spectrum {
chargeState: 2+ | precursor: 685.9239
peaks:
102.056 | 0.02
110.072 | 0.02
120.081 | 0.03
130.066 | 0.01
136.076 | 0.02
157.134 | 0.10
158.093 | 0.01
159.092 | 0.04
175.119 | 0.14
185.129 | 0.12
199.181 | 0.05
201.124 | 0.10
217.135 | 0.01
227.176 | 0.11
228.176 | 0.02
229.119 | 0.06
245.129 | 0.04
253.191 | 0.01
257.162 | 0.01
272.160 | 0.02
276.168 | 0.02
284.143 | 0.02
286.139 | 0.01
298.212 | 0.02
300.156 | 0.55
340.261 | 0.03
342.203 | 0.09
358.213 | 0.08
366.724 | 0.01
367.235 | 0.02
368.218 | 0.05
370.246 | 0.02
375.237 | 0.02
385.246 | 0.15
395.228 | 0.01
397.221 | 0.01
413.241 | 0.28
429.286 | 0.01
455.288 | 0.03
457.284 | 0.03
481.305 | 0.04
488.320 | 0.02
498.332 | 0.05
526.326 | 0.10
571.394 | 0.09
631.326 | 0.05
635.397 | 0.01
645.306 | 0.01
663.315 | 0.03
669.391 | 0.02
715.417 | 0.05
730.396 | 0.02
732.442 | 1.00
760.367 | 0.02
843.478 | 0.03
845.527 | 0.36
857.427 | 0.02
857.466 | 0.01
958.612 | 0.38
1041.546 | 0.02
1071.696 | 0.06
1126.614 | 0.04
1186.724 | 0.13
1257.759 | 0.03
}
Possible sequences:
1) LADILIPFLVTR	99%
Mods: none
Formula: C66H111N15O16
Theoretical neutral mass: 1369.8333 Da
Error: -0.1 ppm
Bond coverage: 10 of 11
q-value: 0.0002
Protein: Pup--protein ligase (pafA, A0ABY3Z9S6)
Protein positions: 137-148
Taxon: Streptomyces rimosus
Peak assignments:
y6+: 732.442
b3+: 300.156
y8+: 958.612
y7+: 845.527
b4+: 413.241
a4+: 385.246
y1+: 175.119
y10+: 1186.724
b2+: 185.129
internal IL: 227.176
b5+: 526.326
a2+: 157.134
internal VT: 201.124
internal DIL: 342.203
y3-NH3+: 358.213
y9+: 1071.696
internal DI: 229.119
a5+: 498.332
internal IL-CO: 199.181
y6-NH3+: 715.417
internal PF: 245.129
immonium F: 120.081
internal DILI: 455.288
y11+: 1257.759
internal PFLV: 457.284
internal ILI: 340.261
a3+: 272.160
y2+: 276.168
y4+: 488.320
y3+: 375.237
b4-H2O+: 395.228
internal PF-CO: 217.135
y1-NH3+: 158.093
y6++: 366.724

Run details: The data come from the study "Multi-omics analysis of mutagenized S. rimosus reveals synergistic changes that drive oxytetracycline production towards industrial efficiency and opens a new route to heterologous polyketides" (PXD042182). Organism(s): Streptomyces rimosus subsp. rimosus. The sample: material: cells. The digestion used trypsin. Which instrument? Q Exactive HF. Note that fragments of known charge are reported as if singly charged.